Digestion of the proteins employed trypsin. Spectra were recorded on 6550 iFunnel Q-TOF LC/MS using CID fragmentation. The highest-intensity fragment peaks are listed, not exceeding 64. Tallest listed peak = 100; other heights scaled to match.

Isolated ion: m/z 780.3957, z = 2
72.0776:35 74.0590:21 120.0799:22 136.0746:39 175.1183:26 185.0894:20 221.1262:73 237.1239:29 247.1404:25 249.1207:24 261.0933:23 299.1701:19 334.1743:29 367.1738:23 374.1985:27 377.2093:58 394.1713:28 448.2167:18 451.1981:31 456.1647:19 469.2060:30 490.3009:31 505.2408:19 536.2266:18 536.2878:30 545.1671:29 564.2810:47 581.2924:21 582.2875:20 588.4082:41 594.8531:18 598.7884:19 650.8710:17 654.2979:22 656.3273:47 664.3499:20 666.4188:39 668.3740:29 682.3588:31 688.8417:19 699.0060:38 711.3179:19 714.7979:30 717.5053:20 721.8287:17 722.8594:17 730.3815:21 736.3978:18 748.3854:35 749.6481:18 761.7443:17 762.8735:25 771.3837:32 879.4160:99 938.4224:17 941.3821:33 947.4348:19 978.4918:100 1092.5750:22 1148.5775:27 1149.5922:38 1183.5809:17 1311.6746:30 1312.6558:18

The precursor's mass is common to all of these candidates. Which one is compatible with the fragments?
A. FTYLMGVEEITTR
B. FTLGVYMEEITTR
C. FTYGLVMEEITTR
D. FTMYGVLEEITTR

Answer: C
Counting the matched b and y ions gives 9 for A, 9 for B, 13 for C and 8 for D.

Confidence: secure, 99%
Annotation:
* 74.0590 = immonium T
* 120.0799 = immonium F
* 136.0746 = immonium Y
* 175.1183 = y1
* 221.1262 = a2
* 249.1207 = b2
* 334.1743 = int YGL
* 377.2093 = y3
* 394.1713 = b3-18
* 451.1981 = b4-18
* 469.2060 = b4
* 490.3009 = y4
* 564.2810 = b5-18
* 582.2875 = b5
* 656.3273 = y11^2
* 730.3815 = y6-18
* 748.3854 = y6
* 771.3837 = p-18^2
* 879.4160 = y7
* 978.4918 = y8
* 1148.5775 = y10
* 1183.5809 = b10
* 1311.6746 = y11